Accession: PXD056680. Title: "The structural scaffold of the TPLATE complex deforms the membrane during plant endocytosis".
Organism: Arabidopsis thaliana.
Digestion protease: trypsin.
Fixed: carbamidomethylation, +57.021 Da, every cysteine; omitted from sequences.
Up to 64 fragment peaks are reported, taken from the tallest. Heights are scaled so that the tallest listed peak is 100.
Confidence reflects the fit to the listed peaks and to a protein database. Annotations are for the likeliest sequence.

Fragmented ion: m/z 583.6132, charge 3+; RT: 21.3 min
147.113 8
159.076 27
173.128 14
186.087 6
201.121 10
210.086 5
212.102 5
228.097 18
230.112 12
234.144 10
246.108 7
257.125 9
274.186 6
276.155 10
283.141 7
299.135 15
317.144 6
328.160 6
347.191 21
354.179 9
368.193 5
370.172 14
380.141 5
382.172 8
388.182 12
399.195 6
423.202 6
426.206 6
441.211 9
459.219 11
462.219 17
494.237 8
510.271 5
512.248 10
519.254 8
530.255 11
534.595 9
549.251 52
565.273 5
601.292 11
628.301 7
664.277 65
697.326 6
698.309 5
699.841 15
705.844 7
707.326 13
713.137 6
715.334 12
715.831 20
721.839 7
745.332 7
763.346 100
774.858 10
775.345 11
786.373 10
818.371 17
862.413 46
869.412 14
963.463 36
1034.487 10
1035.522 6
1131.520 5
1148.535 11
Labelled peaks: 147.113 y1 +K; 276.155 y2 +E; 347.191 y3 +A; 462.219 y4 +N[+0.9840]; 549.251 y5 +S; 664.277 y6 +D; 763.346 y7 +V; 382.172 y7 2+; 862.413 y8 +V; 963.463 y9 +T; 1148.535 y11 +NA; 159.076 b2 +AS; 246.108 b3 +S; 317.144 b4 +A; 388.182 b5 +A; 459.219 b6 +A; 530.255 b7 +A; 601.292 b8 +A; 715.334 b9 +N; 786.373 b10 +A; 745.332 y7-H2O; 423.202 y8-NH3 2+; 1131.520 y11-NH3; 228.097 b3-H2O; 299.135 b4-H2O; 370.172 b5-H2O; 441.211 b6-H2O; 512.248 b7-H2O; 697.326 b9-H2O; 698.309 b9-NH3; 869.412 b11-H2O; 173.128 int TV-CO; 186.087 int AN; 201.121 int TV; 212.102 int SAA-H2O; 230.112 int SAA; 257.125 int AAN; 328.160 int AAAN
Possible identities:
1. ASSAAAAANATVVDSN[+0.9840]AEK [99%]
Theoretical neutral mass: 1747.8224 Da | Mass error: -2.7 ppm | Intensity explained: 75% | Bonds covered: 17 of 18 | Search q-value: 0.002 | Precursor neutral mass: 1747.818 Da